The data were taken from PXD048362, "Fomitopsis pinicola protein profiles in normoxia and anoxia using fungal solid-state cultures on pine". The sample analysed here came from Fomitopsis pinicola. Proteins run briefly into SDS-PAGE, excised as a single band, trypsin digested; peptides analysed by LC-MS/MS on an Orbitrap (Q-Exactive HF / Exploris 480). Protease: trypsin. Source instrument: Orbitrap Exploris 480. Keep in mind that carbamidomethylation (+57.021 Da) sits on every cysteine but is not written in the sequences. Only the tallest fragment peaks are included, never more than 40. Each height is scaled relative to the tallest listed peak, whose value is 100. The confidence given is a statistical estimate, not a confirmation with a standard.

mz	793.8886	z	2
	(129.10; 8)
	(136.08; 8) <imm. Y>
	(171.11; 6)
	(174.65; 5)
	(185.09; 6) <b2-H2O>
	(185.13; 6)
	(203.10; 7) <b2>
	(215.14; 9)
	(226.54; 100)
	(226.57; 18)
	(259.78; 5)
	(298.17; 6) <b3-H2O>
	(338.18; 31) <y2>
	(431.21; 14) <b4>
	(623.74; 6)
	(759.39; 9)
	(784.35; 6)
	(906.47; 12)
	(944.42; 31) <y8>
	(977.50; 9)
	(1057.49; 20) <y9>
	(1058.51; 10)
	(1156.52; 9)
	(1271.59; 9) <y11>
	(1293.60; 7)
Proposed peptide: TTLDVIGEAAYDYR [0.90]
Modified residues: none | Calculated mass: 1585.7624 Da | Precursor mass error: +0.2 ppm | Explained intensity: 37% | Backbone bonds with an ion: 6 of 13 | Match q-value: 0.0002 | Source protein: Cytochrome P450 (FOMPIDRAFT_1033094, S8DQQ5) | Position in protein: 182-195 | Observed mass: 1585.763 Da | Residues whose order the peaks leave open: G7-D12, Y13-R14